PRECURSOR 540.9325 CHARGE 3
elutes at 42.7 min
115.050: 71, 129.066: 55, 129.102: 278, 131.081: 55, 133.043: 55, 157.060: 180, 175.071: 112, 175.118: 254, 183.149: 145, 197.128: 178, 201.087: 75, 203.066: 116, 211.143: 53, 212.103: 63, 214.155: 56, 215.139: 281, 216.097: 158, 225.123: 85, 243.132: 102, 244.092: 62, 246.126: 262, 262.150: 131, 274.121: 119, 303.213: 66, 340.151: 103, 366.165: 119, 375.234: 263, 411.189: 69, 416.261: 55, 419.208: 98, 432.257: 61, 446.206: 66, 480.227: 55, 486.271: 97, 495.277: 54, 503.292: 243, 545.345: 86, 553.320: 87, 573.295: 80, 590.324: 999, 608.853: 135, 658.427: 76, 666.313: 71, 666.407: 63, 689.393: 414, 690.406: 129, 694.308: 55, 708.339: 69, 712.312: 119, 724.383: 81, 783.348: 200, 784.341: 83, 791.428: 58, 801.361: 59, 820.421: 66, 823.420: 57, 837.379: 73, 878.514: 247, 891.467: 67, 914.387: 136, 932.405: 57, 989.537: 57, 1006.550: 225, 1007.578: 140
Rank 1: Q[Deamidated]LDEKDAMVSQLSR
Assignment confidence: fairly high, 90%
PTMs: deamidation on Q1 | Formula: C66H113N19O26S | Precursor mass error: -4.2 ppm | Explained intensity: 48% | Cleavages seen: 9 of 13 | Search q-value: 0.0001 | From protein: Myosin-4 (Myh4, Q5SX39) | Position in protein: 1294-1307 | Protein's organism: Mus musculus | Measured neutral mass: 1619.776 Da
Annotated peaks: 175.118: y1, 215.139: a2, 216.097: int SQ, 225.123: b2-H2O, 243.132: b2, 262.150: y2, 340.151: b3-H2O, 375.234: y3, 446.206: int KDAM, 486.271: y4-NH3, 503.292: y4, 573.295: y5-NH3, 590.324: y5, 689.393: y6, 712.312: b6-H2O, 783.348: b7-H2O, 784.341: b7-NH3, 801.361: b7, 891.467: y8, 914.387: b8-H2O, 932.405: b8

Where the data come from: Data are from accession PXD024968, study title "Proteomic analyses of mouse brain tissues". The material is from Mus musculus. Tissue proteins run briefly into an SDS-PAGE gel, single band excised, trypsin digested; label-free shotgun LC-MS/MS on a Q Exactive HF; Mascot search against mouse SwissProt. Protease for the digest: trypsin. Mass spectrometer Q Exactive HF, fragmentation HCD.